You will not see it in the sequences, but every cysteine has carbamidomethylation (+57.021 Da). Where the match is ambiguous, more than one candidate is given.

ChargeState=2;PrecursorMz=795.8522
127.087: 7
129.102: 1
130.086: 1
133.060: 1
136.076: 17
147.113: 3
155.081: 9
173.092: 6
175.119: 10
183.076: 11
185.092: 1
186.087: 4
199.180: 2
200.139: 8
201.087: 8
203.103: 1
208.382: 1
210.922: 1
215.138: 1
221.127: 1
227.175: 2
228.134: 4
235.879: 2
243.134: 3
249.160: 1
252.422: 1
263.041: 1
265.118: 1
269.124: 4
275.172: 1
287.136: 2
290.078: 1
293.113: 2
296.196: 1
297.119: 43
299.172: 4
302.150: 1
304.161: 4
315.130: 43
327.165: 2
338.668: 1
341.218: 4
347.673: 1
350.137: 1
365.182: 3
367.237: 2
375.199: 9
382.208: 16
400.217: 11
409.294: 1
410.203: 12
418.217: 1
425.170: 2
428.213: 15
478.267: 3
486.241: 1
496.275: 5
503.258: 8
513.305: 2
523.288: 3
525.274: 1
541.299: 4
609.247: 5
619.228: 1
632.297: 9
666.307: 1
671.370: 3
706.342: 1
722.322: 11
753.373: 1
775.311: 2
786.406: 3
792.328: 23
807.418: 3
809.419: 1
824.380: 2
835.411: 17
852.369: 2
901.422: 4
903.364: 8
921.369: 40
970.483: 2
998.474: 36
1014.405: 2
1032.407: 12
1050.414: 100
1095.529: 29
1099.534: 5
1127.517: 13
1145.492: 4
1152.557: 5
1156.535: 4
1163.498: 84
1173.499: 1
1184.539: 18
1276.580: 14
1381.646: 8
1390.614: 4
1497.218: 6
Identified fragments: 175.119 y1 +R | 304.161 y2 +E | 375.199 y3 +A | 503.258 y4 +Q | 632.297 y5 +E | 792.328 y6 +C | 921.369 y7 +E | 1050.414 y8 +E | 1163.498 y9 +L | 1276.580 y10 +L | 1390.614 y11 +N | 201.087 b2 +EA | 315.130 b3 +N | 428.213 b4 +L | 541.299 b5 +L | 775.311 y6-17 | 903.364 y7-18 | 1032.407 y8-18 | 1145.492 y9-18 | 722.322 y12-18^2 | 183.076 b2-18 | 297.119 b3-18 | 410.203 b4-18 | 523.288 b5-18 | 173.092 a2 | 287.136 a3 | 400.217 a4 | 513.305 a5 | 186.087 int(AN) | 199.180 int(LL-28) | 200.139 int(NL-28) | 215.138 int(LE-28) | 227.175 int(LL) | 228.134 int(NL) | 243.134 int(LE) | 290.078 int(EC) | 299.172 int(ANL) | 341.218 int(NLL)
Proposed sequence: EANLLEECEQAER, probability 0.90
Elemental formula: C63H103N19O27S; Precursor mass error: -5.8 ppm; Explained intensity: 66%; Bond coverage: 11 of 12; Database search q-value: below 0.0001; From protein: ERO1-like protein alpha (Ero1a, Q8R4A1); Protein's organism: Rattus norvegicus; Precursor neutral mass: 1589.690 Da

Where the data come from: Sample organism: Rattus norvegicus. The digesting enzyme was trypsin. The spectra were recorded on Q Exactive.